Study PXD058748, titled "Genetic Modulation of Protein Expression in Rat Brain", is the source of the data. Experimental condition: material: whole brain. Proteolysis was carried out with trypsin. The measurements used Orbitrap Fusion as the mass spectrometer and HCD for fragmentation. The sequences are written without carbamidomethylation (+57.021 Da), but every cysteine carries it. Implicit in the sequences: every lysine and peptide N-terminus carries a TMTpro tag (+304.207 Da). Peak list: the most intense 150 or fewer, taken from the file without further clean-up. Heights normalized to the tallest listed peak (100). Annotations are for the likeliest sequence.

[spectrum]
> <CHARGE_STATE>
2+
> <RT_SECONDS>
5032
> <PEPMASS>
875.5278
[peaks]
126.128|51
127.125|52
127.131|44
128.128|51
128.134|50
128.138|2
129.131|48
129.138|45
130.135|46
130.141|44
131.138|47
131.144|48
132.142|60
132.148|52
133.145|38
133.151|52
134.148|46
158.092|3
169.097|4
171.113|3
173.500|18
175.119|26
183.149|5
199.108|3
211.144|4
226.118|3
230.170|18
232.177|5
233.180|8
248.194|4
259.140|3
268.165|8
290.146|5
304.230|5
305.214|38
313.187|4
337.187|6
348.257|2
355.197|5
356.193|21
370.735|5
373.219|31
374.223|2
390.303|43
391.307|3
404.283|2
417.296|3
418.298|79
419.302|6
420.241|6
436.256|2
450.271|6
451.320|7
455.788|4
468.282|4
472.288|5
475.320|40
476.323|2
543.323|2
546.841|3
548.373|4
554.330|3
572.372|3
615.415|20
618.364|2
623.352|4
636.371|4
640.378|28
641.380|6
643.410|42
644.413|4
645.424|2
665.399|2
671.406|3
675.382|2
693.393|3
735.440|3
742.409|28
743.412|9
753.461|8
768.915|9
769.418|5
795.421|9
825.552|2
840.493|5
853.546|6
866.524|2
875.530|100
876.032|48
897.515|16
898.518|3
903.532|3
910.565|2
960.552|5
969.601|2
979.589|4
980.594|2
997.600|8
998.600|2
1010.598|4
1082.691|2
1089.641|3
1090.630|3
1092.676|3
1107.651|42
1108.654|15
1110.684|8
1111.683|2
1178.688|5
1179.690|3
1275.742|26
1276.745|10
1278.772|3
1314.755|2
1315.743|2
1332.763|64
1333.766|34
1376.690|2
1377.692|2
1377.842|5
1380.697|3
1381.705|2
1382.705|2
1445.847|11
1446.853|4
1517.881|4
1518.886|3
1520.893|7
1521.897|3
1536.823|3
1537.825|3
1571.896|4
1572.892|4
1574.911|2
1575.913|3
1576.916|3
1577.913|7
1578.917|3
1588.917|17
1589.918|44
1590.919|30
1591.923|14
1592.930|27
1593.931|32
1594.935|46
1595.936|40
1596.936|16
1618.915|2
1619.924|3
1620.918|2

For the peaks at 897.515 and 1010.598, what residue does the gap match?
The gap comes to 113.083. The residue that fits is leucine or isoleucine (L/I), residue mass 113.084.

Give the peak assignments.
175.119 [y1 +R], 373.219 [y3 +PT], 472.288 [y4 +V], 543.323 [y5 +A], 640.378 [y6 +P], 753.461 [y7 +L], 840.493 [y8 +S], 897.515 [y9 +G], 1010.598 [y10 +L], 1107.651 [y11 +P], 554.330 [y11++], 1178.688 [y12 +A], 1275.742 [y13 +P], 1332.763 [y14 +G], 418.298 [b1 +L], 475.320 [b2 +G], 572.372 [b3 +P], 643.410 [b4 +A], 853.546 [b6 +PL], 910.565 [b7 +G], 997.600 [b8 +S], 1110.684 [b9 +L], 1278.772 [b11 +PA], 1377.842 [b12 +V], 158.092 [y1-NH3], 259.140 [y2-NH3], 356.193 [y3-NH3], 623.352 [y6-NH3], 1089.641 [y11-H2O], 1090.630 [y11-NH3], 1314.755 [y14-H2O], 1315.743 [y14-NH3], 979.589 [b8-H2O], 1092.676 [b9-H2O], 390.303 [a1], 615.415 [a4], 825.552 [a6], 969.601 [a8], 1082.691 [a9], 866.524 [parent-H2O++], 875.530 [parent++], 169.097 [PA internal], 171.113 [LG internal], 183.149 [PL-CO internal], 199.108 [PT internal], 211.144 [PL internal], 226.118 [GPA internal], 268.165 [PLG internal], 355.197 [PLGS internal], 436.256 [PAPLG internal], 468.282 [PLGSL internal], 305.214 [tag ion], 126.128 [tag reporter], 127.125 [tag reporter], 127.131 [tag reporter], 128.128 [tag reporter], 128.134 [tag reporter], 128.138 [tag reporter], 129.131 [tag reporter], 129.138 [tag reporter], 130.135 [tag reporter], 130.141 [tag reporter], 131.138 [tag reporter], 131.144 [tag reporter], 132.142 [tag reporter], 132.148 [tag reporter], 133.145 [tag reporter], 133.151 [tag reporter], 134.148 [tag reporter], 374.223 [y3 M+1], 391.307 [a1 M+1], 419.302 [b1 M+1], 476.323 [b2 M+1], 641.380 [y6 M+1], 644.413 [b4 M+1], 876.032 [parent++ M+1], 898.518 [y9 M+1], 980.594 [b8-H2O M+1], 998.600 [b8 M+1], 1108.654 [y11 M+1], 1111.683 [b9 M+1], 1179.690 [y12 M+1], 1276.745 [y13 M+1], 1333.766 [y14 M+1]

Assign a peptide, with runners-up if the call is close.
LGPAPLGSLPAVPTR, almost certain, 99%

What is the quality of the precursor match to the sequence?
theoretical_mz=875.5309; error=-3.6 ppm.